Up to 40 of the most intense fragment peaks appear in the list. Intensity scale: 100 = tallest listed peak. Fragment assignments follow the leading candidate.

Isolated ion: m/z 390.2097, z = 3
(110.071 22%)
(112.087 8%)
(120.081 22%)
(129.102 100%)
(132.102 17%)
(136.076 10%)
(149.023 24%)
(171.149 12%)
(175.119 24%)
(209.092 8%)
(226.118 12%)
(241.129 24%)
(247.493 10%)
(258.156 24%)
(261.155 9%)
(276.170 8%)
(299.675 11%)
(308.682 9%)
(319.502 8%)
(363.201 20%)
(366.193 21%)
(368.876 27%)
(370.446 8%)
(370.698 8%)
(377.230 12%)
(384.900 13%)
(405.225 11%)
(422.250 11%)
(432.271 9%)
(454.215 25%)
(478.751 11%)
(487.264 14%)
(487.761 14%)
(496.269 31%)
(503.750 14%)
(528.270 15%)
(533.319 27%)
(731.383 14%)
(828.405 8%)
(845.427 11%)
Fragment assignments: 132.102 is y1, 258.156 is b2, 405.225 is b3, 533.319 is b4, 241.129 is b2-NH3, 731.383 is b6-CH4SO, 845.427 is b7-CH4SO, 377.230 is a3, 368.876 is prec-CH4SO+++, 112.087 is immonium R-NH3, 120.081 is immonium F
Top hit: TRFKM(ox)DNKL (0.99)
Modifications: oxidation on M5
Monoisotopic mass: 1167.6070 Da
Mass error: +0.2 ppm
Cleavages seen: 4 of 8
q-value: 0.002
Protein's organism: Homo sapiens
Residues the ladder does not order: T1-R2, M5-K8

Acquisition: Sample species: Homo sapiens. Recorded for this sample: extract: HLA-I bound peptides (immunoprecipitation). The samples were not digested with a protease. MS2 spectra: HCD, acquired on Orbitrap Fusion Lumos.